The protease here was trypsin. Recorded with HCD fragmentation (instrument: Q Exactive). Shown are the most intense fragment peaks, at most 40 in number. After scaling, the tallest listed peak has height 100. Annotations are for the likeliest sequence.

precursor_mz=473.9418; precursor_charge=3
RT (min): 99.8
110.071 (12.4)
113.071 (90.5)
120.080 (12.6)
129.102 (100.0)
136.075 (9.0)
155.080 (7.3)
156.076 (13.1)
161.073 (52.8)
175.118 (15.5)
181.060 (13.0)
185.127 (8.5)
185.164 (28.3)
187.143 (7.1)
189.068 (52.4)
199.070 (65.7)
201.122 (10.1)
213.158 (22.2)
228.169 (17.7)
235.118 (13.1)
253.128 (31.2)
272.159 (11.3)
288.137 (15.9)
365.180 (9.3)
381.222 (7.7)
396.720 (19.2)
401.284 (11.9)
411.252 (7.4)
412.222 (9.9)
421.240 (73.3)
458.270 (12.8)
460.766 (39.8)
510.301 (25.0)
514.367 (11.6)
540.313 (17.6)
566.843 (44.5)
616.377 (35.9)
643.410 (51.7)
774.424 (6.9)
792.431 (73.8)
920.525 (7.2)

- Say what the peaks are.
  110.071: imm(H); 156.076: y1; 161.073: a2; 185.164: int VL-CO; 189.068: b2; 201.122: int SI; 213.158: int VL; 228.169: int VK; 235.118: y2-H2O; 253.128: y2; 288.137: b3; 381.222: y3; 396.720: y7 2+; 411.252: y11 3+; 460.766: y8 2+; 510.301: y9 2+; 540.313: int PNSIK; 566.843: y10 2+; 616.377: y11 2+; 774.424: y7-H2O; 792.431: y7; 920.525: y8

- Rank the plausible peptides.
  GMVLVKPNSIKPH (confidence 99%)